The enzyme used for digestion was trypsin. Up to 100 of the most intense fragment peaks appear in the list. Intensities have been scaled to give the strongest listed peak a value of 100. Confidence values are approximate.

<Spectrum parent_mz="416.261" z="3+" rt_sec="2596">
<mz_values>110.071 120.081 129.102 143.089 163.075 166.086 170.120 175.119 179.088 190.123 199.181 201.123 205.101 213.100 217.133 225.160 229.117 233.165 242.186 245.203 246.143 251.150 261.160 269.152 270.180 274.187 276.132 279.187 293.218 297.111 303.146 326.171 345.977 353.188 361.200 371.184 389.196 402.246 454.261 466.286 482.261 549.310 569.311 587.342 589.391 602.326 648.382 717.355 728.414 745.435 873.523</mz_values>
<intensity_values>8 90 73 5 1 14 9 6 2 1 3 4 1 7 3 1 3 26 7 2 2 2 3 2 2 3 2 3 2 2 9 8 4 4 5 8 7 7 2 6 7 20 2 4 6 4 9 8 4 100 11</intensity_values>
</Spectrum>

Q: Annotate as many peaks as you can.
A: F immonium (120.081), y1 (175.119), a2 (233.165), internal LK (242.186), b2 (261.160), y2 (274.187), internal FQ (276.132), y3 (402.246), y4 (549.310), y5 (648.382), y6-NH3 (728.414), y6 (745.435), y7 (873.523)

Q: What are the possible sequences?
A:
#1 FILKPVFQVR (99%)

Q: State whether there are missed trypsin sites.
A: Zero.